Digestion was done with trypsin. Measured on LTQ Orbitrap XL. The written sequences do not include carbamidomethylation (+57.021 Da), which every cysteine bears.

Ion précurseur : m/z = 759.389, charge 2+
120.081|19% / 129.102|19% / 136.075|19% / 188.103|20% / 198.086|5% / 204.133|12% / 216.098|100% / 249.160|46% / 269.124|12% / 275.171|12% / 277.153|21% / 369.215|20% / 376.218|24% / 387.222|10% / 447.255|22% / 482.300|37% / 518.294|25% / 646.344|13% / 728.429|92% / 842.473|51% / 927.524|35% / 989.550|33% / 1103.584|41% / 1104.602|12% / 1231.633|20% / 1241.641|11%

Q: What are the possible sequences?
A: NTAQNFNPLAATAGK
Reliability: 99%
Next best: none

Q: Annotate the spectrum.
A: b2 = 216.098, y8 = 728.429, y9 = 842.473, y11 = 1103.584, y10 = 989.550, y6 = 518.294, y4 = 376.218, y5 = 447.255, a2 = 188.103, y12 = 1231.633, F immonium = 120.081, y1-H2O = 129.102, y3 = 275.171, b3-H2O = 269.124, y2 = 204.133, b2-H2O = 198.086

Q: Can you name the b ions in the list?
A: b2.

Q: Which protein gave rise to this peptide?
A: 3-oxoadipate CoA-transferase (atoA, Q88I79), residues 172 to 186.

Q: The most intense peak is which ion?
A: At m/z 216.098 the ion is b2, which denotes the first 2 residues (NT), charge 1+.

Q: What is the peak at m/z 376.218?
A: The peak at m/z 376.218 is assigned to y4, which represents the last 4 residues (TAGK), charge 1+.